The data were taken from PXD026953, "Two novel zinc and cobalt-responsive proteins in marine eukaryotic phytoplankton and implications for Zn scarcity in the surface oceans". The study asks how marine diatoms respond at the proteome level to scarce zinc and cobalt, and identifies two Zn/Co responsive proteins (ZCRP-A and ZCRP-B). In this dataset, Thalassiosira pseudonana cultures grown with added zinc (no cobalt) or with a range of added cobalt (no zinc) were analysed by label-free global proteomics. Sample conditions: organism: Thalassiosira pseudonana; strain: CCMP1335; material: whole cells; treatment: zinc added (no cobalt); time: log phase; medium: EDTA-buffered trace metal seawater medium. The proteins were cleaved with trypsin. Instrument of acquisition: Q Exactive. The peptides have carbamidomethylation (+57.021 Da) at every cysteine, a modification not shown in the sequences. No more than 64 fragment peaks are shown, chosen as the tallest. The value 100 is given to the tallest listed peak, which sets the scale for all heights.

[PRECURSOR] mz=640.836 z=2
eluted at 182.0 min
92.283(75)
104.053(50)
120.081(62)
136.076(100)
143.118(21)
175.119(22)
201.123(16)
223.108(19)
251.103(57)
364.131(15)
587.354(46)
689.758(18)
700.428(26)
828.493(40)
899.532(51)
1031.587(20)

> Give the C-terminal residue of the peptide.
Arginine, R.

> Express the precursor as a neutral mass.
The neutral mass is 1279.657 Da, from (m/z − 1.00728) × 2.

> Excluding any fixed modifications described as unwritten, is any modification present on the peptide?
No, there is none to report.

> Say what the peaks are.
175.119 y1+, 587.354 y5+, 828.493 y7+, 899.532 y8+, 251.103 b2+, 364.131 b3-H2O+, 223.108 a2+, 104.053 M immonium, 136.076 Y immonium

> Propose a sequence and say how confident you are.
YSMAQIVEAIR (99%)